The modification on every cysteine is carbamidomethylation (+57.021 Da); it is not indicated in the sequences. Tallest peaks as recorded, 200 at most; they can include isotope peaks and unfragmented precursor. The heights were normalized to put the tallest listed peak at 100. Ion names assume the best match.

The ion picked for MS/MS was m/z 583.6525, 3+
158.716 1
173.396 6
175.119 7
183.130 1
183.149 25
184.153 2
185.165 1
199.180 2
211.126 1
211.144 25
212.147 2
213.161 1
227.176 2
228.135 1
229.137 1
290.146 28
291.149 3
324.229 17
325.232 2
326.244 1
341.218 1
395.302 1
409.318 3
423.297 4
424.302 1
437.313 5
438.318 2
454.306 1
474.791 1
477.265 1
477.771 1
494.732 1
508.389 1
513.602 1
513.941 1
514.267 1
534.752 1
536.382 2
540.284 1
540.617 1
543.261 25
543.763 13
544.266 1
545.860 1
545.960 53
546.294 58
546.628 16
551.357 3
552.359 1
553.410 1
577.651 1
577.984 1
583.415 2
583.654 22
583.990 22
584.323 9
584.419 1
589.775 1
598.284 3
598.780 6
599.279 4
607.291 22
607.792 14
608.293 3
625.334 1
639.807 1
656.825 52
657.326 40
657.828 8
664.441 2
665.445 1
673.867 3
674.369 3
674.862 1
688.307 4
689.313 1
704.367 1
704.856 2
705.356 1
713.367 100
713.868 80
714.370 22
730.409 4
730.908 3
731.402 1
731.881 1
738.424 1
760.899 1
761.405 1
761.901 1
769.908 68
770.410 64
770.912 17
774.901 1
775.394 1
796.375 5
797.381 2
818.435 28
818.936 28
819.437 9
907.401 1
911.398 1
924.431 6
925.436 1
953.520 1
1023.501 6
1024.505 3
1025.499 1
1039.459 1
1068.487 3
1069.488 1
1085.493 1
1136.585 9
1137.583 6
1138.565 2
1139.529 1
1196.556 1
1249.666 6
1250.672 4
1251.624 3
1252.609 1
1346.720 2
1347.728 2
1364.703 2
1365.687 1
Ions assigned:
y_1	175.119
a_2	183.149
a_2 iso1	184.153
int(LV-CO)	185.165
int(IL-CO)	199.180
b_2	211.144
b_2 iso1	212.147
int(LV)	213.161
int(IL)	227.176
int(VQ)	228.135
y_2	290.146
y_2 iso1	291.149
b_3	324.229
b_3 iso1	325.232
int(ILV)	326.244
int(LVQ)	341.218
a_4	409.318
int(PILV)	423.297
int(PILV) iso1	424.302
b_4	437.313
b_4 iso1	438.318
int(ILVQ)	454.306
y_8^2	494.732
a_5	508.389
y_9-NH3^2	534.752
b_5	536.382
y_9^2	543.261
y_9^2 iso1	543.763
y_9^2 iso2	544.266
y_14^3	545.960
y_14^3 iso1	546.294
y_14^3 iso2	546.628
int(PILVQ)	551.357
int(PILVQ) iso1	552.359
parent-H2O^3	577.651
parent-NH3^3	577.984
parent^3	583.654
parent^3 iso1	583.990
parent^3 iso2	584.323
y_10-H2O^2	598.284
y_10-NH3^2	598.780
y_10-NH3^2 iso1	599.279
y_10^2	607.291
y_10^2 iso1	607.792
y_10^2 iso2	608.293
y_11^2	656.825
y_11^2 iso1	657.326
y_11^2 iso2	657.828
b_6	664.441
b_6 iso1	665.445
y_5	688.307
y_5 iso1	689.313
y_12-H2O^2	704.367
y_12-NH3^2	704.856
y_12-NH3^2 iso1	705.356
y_12^2	713.367
y_12^2 iso1	713.868
y_12^2 iso2	714.370
b_13^2	730.409
b_13^2 iso1	730.908
y_13-H2O^2	760.899
y_13-H2O^2 iso1	761.405
y_13-H2O^2 iso2	761.901
y_13^2	769.908
y_13^2 iso1	770.410
y_13^2 iso2	770.912
y_14^2	818.435
y_14^2 iso1	818.936
y_14^2 iso2	819.437
y_9-NH3	1068.487
y_9-NH3 iso1	1069.488
y_10-NH3	1196.556
Rank 1: LPILVQPSGRPWDDR (99%)
PTMs: none | Molecular formula: C79H125N23O22 | Precursor error: -0.7 ppm | Share of listed intensity explained: 91% | Bonds covered: 10 of 14 | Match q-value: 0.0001 | Taxon: Ferrimicrobium acidiphilum

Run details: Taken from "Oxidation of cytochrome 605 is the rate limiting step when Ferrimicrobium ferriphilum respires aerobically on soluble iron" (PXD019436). The sample comes from Ferrimicrobium acidiphilum DSM 19497. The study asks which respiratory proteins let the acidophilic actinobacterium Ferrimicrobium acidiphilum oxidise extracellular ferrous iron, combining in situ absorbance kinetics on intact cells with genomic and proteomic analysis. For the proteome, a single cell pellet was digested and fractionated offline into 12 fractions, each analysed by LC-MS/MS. The sample: run type: fraction series; strain: DSM 19497; material: cells; fraction: basic reverse phase fraction 02. Proteolysis was carried out with trypsin. MS2 spectra: HCD, acquired on Orbitrap Fusion.